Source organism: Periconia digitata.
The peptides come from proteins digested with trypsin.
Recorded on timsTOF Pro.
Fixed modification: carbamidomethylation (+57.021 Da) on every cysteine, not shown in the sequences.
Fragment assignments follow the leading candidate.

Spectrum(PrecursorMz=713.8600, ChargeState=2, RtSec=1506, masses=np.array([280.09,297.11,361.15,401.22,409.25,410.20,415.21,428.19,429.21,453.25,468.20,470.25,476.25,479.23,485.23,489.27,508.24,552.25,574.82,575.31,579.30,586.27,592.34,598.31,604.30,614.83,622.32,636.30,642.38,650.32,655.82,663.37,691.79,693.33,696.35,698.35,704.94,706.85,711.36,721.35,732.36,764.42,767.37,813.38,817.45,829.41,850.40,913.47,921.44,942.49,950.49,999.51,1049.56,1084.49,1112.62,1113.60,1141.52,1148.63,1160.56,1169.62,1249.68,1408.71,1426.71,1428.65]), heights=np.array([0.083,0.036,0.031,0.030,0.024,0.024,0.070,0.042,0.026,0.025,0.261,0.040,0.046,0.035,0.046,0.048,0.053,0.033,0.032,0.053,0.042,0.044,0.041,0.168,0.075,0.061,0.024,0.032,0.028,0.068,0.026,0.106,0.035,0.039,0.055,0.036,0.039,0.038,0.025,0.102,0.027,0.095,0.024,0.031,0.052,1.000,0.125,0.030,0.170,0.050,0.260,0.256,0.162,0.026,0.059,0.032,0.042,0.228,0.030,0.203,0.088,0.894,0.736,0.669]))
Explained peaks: y4 at 489.27 | y5 +D at 604.30 | y6 +Q at 732.36 | y7 +P at 829.41 | y7++ at 415.21 | y8 +L at 942.49 | y9 +G at 999.51 | y11 +GL at 1169.62 | b5 at 485.23 | b6 +L at 598.31 | b3-H2O at 297.11 | b4-H2O at 410.20 | b5-NH3 at 468.20 | prec at 1426.71
Rank 1: QEGLGLPQDSLNR
Estimated probability: 99%
Modified residues: none | Calculated monoisotopic mass: 1425.7212 Da | Share of listed intensity explained: 40% | Backbone bonds with an ion: 7 of 12 | From protein: Eukaryotic translation initiation factor 3 subunit C (NIP1, A0A9W4XYQ9) | Observed mass: 1425.705 Da | Order not shown by the fragments: Q1-E2, G3-L4, S10-R13
Apparently also in the isolation window: TGEGYAEAAAAFDR [z=2] - y6 at 650.32 | y7 at 721.35 | y8 at 850.40 | y10 at 1084.49 | y11 at 1141.52